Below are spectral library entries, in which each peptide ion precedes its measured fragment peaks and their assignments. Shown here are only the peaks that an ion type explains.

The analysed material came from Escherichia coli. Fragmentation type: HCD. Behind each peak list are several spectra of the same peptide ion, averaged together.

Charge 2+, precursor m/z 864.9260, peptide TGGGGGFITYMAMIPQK
120.082 / 17 (F immonium)
129.103 / 15 (y1-H2O+)
136.076 / 33 (Y immonium)
147.113 / 10 (y1+)
183.150 / 9 (int IP-CO)
197.130 / 8 (int IT-H2O)
211.145 / 12 (int IP)
215.140 / 10 (int IT)
226.120 / 35 (int PQ)
258.146 / 6 (y2-NH3+)
369.153 / 13 (b6-H2O+)
372.226 / 100 (y3+)
485.311 / 10 (y4+)
506.239 / 9 (a7+)
516.222 / 20 (b7-H2O+)
534.233 / 9 (b7+)
629.306 / 7 (b8-H2O+)
687.389 / 8 (y6+)
818.428 / 8 (y7+)
981.494 / 10 (y8+)
1082.543 / 23 (y9+)
1195.625 / 11 (y10+)
Chance of being right: 99%

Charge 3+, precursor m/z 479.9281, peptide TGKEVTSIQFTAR
101.071 / 22 (Q immonium)
120.081 / 40 (F immonium)
175.119 / 35 (y1+)
246.156 / 14 (y2+)
302.663 / 21 (y5-H2O++)
347.203 / 35 (y3+)
416.214 / 8 (b4+)
494.272 / 97 (y4+)
515.279 / 12 (b5+)
598.316 / 7 (b6-H2O+)
604.316 / 12 (y5-H2O+)
605.304 / 39 (y5-NH3+)
616.334 / 15 (b6+)
622.330 / 100 (y5+)
685.351 / 24 (b7-H2O+)
703.361 / 39 (b7+)
735.414 / 8 (y6+)
822.446 / 8 (y7+)
Chance of being right: 99%